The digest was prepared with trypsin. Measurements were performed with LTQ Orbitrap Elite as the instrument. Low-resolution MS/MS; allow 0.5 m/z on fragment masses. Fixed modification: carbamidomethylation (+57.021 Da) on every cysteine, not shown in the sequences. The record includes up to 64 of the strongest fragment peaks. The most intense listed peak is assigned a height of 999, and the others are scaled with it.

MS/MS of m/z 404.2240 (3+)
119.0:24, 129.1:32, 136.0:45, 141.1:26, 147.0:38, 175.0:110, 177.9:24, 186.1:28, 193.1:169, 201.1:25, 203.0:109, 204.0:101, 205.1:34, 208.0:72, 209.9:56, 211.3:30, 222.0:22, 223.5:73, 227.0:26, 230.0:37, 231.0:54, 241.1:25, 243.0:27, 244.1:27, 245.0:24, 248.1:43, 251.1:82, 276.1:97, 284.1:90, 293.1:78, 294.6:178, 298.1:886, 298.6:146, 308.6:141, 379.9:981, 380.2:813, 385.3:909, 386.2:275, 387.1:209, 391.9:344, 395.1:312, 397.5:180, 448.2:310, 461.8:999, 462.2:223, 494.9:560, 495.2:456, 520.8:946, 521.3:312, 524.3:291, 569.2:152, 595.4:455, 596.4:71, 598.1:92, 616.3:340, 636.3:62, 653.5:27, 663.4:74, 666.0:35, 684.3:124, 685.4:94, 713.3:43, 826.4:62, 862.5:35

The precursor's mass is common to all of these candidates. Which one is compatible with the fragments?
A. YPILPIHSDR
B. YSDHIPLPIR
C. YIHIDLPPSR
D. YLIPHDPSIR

It's B: YSDHIPLPIR. Ion types: b and y; matched: 2 for A, 12 for B, 5 for C and 4 for D.

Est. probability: 99%
Explained peaks:
* 175.0 = y1
* 193.1 = y3^2+
* 251.1 = b2
* 298.1 = y5^2+
* 308.6 = b5^2+
* 385.3 = y3
* 386.2 = y3 M+1
* 462.2 = b8^2+
* 524.3 = y9^2+
* 595.4 = y5
* 596.4 = y5 M+1
* 616.3 = b5
* 713.3 = b6
* 826.4 = b7